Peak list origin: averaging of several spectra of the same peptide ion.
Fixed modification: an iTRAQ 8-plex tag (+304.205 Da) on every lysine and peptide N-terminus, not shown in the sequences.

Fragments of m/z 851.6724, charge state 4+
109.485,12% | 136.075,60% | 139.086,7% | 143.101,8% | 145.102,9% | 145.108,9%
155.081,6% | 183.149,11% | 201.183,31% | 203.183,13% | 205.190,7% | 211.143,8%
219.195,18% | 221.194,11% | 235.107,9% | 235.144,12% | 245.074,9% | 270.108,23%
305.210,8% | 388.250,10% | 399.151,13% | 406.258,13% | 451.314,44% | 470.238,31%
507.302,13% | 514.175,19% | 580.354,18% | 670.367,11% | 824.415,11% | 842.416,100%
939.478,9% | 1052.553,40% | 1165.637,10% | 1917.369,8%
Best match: TTYGDPLIYVTENGFSTPGDEDFEK, 0.90
Modifications: only the fixed ones | Calculated monoisotopic mass: 3402.6605 Da | Bond coverage: 9 of 24 | Source protein: Myrosinase 1 (TGG1, P37702) | Position in protein: 409-433 | Protein's organism: Arabidopsis thaliana | Order not fixed by the main ion series: G4-D5, Y9-F23
Fragment annotation: 136.075 = immonium Y, 155.081 = internal-PG, 183.149 = internal-PL-CO, 211.143 = internal-PL, 235.107 = internal-FS, 245.074 = internal-DE, 270.108 = internal-GDP, 305.210 = cleaved tag, 399.151 = internal-PGDE, 406.258 = b1, 451.314 = y1, 507.302 = b2, 514.175 = internal-PGDED, 580.354 = y2, 670.367 = b3, 824.415 = b5-H2O, 842.416 = b5, 939.478 = b6, 1052.553 = b7, 1165.637 = b8

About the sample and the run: The sample was sourced from Arabidopsis thaliana. Fragmented using HCD.